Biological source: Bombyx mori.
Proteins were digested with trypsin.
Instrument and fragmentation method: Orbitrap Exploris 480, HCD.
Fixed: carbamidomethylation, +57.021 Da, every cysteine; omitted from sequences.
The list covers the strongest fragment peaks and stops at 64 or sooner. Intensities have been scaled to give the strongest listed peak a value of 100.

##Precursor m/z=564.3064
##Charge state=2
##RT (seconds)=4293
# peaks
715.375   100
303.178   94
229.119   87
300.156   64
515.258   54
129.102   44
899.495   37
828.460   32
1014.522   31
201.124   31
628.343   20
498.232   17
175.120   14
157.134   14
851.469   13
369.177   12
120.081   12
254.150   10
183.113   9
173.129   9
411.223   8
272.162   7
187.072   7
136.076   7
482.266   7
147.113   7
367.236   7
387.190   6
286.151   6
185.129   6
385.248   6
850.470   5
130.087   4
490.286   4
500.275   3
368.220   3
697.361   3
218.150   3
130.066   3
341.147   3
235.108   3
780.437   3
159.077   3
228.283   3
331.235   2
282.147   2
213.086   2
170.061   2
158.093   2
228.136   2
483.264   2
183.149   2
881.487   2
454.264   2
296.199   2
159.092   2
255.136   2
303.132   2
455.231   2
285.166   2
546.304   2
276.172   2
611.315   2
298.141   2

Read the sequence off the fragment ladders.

The neutral mass is 1126.598 Da for the 2+ precursor at m/z 564.3064.

Here is the y series, read from the C-terminus and starting from water plus a proton (19.018):
y1 175.120: +156.102 = R
y2 303.178: +128.058 = Q
y4 515.258: +212.080 = perhaps D + P (order unknown)
y5 628.343: +113.085 = L/I
y6 715.375: +87.032 = S
y7 828.460: +113.085 = L/I
y8 899.495: +71.035 = A
y9 1014.522: +115.027 = D
Gap from the last y ion to MH+: 113.08 = L/I

From a start of one proton (1.007), the b ions read from the N-terminal end:
b2 229.119: +228.112 = perhaps D + L/I, or E + V, or M + P (order unknown)
b3 300.156: +71.037 = A
b5 500.275: +200.119 = perhaps L/I + S, or T + V (order unknown)

Combined: LDALSL[212.080 Da]QR. These steps give only the mass of each gap. Each L may be isoleucine.

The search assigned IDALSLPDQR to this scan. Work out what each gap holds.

- PD: calculated 212.080, observed 212.080
The whole peptide comes to 1126.598 Da, against 1126.598 measured.

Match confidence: firm, 99%
Peak labels:
ion	m/z
y6	715.375
y2	303.178
b2	229.119
b3	300.156
y4	515.258
y8	899.495
y7	828.460
y9	1014.522
a2	201.124
y5	628.343
y4-NH3	498.232
y1	175.120
int. AL-CO	157.134
a3	272.162
int. DA	187.072
b5-H2O	482.266
int. DALS	387.190
y2-NH3	286.151
int. AL	185.129
int. ALSL	385.248
b5	500.275
y6-H2O	697.361
int. PDQ	341.147
int. DA-CO	159.077
b3-H2O	282.147
int. PD	213.086
y1-NH3	158.093
y8-H2O	881.487
y2-H2O	285.166
y5-NH3	611.315